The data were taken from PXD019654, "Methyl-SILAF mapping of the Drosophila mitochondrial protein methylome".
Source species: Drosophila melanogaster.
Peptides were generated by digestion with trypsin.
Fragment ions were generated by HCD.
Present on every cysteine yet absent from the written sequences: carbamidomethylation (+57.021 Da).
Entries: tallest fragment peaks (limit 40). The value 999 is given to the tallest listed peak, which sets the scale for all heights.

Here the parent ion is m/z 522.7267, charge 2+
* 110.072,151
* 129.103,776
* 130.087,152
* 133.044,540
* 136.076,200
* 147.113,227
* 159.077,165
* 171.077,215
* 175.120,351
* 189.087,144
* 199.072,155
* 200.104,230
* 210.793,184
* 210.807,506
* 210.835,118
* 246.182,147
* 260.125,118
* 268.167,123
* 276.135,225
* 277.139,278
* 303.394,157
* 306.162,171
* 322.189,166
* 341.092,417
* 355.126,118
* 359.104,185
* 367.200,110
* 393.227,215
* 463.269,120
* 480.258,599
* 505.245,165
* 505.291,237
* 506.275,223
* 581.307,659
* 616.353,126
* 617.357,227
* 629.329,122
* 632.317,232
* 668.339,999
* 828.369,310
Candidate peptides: {"ESCSTSAFR": 0.99}
PTMs: only the fixed ones | Calculated mass: 1043.4342 Da | Error: +4.4 ppm | Share of listed intensity explained: 42% | Protein: SD01848p (CPT2, Q8MQY1) | Protein positions: 522-530 | Measured neutral mass: 1043.439 Da | Specificity: one end was not made by the enzyme
What each peak is: 133.044 (Imm-C(cam)), 175.120 (y1), 189.087 (a2), 199.072 (b2-H2O), 260.125 (internal TSA), 322.189 (y2), 359.104 (b3-H2O), 393.227 (y3), 480.258 (y4), 581.307 (y5), 668.339 (y6), 828.369 (y7)